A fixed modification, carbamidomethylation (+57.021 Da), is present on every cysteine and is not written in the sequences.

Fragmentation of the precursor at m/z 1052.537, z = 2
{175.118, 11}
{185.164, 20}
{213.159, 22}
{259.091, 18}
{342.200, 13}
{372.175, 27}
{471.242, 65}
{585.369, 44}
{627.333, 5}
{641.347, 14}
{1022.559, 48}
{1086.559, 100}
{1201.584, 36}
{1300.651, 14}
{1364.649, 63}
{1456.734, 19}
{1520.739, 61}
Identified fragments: 175.118 y1 +R, 585.369 y5, 1086.559 y9, 1201.584 y10 +D, 1364.649 y11 +Y, 1520.739 y13 +GV, 213.159 b2 +VI, 342.200 b3 +E, 471.242 b4 +E, 641.347 b6 +IG, 1022.559 y9-CH4SO, 1300.651 y11-CH4SO, 1456.734 y13-CH4SO, 185.164 a2, 259.091 int(EE), 372.175 int(IEE)
Assignment: VIEEIGVYDPM[Oxidation]QEPSLIR
Match confidence: very strong, 99%
Chemical formula: C93H150N22O31S
Monoisotopic mass: 2103.0558 Da
Share of listed intensity explained: 99%
Bond coverage: 10 of 17
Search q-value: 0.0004
Stretches of unproven order: V1-I2, P10-E13, P14-I17

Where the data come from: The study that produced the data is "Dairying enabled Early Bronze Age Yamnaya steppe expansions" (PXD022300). The sample: organism: Homo sapiens; material: dental calculus (ancient). The digesting enzyme was trypsin. Instrument | Q Exactive HF.